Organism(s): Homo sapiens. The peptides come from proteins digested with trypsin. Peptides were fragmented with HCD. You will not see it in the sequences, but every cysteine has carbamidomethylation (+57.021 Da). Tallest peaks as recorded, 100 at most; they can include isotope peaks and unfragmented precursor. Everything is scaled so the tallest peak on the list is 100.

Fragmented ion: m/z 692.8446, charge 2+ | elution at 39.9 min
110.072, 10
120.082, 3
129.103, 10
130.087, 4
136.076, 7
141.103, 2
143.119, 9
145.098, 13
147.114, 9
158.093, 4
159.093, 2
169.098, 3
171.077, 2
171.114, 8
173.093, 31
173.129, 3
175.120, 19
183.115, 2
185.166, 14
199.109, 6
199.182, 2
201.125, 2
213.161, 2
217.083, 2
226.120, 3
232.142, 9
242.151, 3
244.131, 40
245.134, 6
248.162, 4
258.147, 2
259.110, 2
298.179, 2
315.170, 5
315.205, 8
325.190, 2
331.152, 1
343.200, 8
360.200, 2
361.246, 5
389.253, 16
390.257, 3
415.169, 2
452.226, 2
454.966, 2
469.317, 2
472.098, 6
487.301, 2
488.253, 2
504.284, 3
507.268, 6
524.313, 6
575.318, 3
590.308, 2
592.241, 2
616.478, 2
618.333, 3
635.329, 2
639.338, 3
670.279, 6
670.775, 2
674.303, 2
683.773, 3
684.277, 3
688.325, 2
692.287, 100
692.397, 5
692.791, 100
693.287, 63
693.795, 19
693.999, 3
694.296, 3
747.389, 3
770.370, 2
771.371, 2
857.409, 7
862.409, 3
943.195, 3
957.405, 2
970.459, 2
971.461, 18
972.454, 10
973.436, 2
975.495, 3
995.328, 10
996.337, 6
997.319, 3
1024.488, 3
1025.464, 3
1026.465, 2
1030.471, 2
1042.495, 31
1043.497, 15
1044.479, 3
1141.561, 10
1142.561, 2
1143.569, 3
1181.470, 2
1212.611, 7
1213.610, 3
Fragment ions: y(1)+ = 147.114, y(2)+ = 248.162, y(3)+ = 361.246, y(4)+ = 524.313, y(5)+ = 639.338, y(7)+ = 857.409, y(8)+ = 971.461, y(9)+ = 1042.495, y(10)+ = 1141.561, y(11)+ = 1212.611, b(2)+ = 173.093, b(3)+ = 244.131, b(4)+ = 343.200, y(1)-H2O+ = 129.103, y(1)-NH3+ = 130.087, y(9)-H2O+ = 1024.488, y(9)-NH3+ = 1025.464, b(3)-H2O+ = 226.120, b(4)-H2O+ = 325.190, a(2)+ = 145.098, a(4)+ = 315.205, internal AV-CO = 143.119, internal AV = 171.114, internal AAV = 242.151, Imm-Y = 136.076, b(3)+ iso1 = 245.134, y(9)-NH3+ iso1 = 1026.465, y(9)+ iso1 = 1043.497, y(10)+ iso1 = 1142.561, y(10)+ iso2 = 1143.569, y(11)+ iso1 = 1213.610
Putative peptide: TAAVANSMN(+0.98)YLTK (confidence 99%)
Chemical formula: C59H97N15O21S | Theoretical neutral mass: 1383.6704 Da | Bonds covered: 10 of 12 | From protein: UDP-glucose:glycoprotein glucosyltransferase 1 (UGGT1, Q9NYU2) | Position in protein: 732-744 | Protein's organism: Homo sapiens | Residues whose order the peaks leave open: T1-A2, S7-M8